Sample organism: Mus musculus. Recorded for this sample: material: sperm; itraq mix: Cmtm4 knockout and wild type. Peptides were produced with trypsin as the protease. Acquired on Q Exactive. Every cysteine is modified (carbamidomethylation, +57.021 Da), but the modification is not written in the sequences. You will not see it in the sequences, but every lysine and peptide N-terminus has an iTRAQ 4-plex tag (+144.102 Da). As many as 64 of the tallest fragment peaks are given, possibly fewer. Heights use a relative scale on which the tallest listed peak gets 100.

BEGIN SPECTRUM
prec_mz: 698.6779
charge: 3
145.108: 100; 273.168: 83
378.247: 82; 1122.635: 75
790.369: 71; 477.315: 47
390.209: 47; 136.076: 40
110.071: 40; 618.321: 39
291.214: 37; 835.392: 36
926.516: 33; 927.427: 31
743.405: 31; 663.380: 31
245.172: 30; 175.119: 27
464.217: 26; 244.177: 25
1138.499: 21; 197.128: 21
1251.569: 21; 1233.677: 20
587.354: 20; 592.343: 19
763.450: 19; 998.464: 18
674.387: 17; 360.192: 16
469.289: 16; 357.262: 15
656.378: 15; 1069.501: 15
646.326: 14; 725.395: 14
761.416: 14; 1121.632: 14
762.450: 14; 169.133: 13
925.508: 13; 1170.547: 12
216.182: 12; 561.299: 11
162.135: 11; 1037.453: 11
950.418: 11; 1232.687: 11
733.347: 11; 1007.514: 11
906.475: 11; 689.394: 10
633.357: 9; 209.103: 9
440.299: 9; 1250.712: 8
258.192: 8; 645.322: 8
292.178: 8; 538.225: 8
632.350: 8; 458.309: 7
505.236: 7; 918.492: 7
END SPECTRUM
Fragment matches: y1 +R = 175.119; y3 +TN = 390.209; y4 +D = 505.236; y5 +L = 618.321; y6 +D = 733.347; y7 +G = 790.369; y8 +H = 927.427; y8 2+ = 464.217; y9 +A = 998.464; y10 +A = 1069.501; y11 +T = 1170.547; b1 +V = 244.177; b2 +I = 357.262; b3 +T = 458.309; b4 +E = 587.354; b5 +S = 674.387; b6 +S = 761.416; b3-H2O = 440.299; b5-H2O = 656.378; b6-H2O = 743.405; b7-H2O = 906.475; b8-H2O = 1007.514; a1 = 216.182; imm. H = 110.071; imm. Y = 136.076; tag ion = 145.108
Best hit: VITESSYTAAHGDLDTNR
Conf.: confident
Next best: none found
Precursor mass error: -1.4 ppm
Matched intensity: 45%
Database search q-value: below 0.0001
Protein: Fibrous sheath-interacting protein 2 (Fsip2, A2ARZ3)
Position in protein: 6563-6580
Order not shown by the fragments: T16-N17